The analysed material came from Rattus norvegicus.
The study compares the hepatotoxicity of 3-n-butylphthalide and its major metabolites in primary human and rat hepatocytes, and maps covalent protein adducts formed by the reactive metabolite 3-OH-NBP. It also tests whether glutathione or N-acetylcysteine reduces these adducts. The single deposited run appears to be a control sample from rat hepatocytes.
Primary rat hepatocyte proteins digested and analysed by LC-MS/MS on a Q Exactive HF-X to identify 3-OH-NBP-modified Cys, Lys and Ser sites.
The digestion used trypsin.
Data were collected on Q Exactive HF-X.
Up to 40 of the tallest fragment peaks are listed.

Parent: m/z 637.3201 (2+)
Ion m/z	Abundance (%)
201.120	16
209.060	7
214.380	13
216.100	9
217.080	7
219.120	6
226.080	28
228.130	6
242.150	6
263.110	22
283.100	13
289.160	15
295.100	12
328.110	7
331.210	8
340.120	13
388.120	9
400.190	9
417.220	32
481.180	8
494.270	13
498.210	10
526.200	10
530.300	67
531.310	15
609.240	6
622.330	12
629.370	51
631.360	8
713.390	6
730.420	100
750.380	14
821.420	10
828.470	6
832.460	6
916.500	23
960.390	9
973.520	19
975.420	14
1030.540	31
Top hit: ENGGWTVIQNR (99%)
Modifications: none | Calculated monoisotopic mass: 1272.6211 Da | Mass error: +3.6 ppm | Explained intensity: 64% | Bonds covered: 8 of 10 | Protein: Fibrinogen beta chain (Fgb, P14480) | Location: 263-273 | Specificity: one end was not made by the enzyme | Order not fixed by the main ion series: E1-N2, N10-R11
Interpreted peaks: 216.100 -> a2; 226.080 -> b2-H2O; 242.150 -> int. IQ; 283.100 -> b3-H2O; 289.160 -> y2; 340.120 -> b4-H2O; 400.190 -> y3-NH3; 417.220 -> y3; 526.200 -> b5-H2O; 530.300 -> y4; 629.370 -> y5; 713.390 -> y6-NH3; 730.420 -> y6; 916.500 -> y7; 973.520 -> y8; 1030.540 -> y9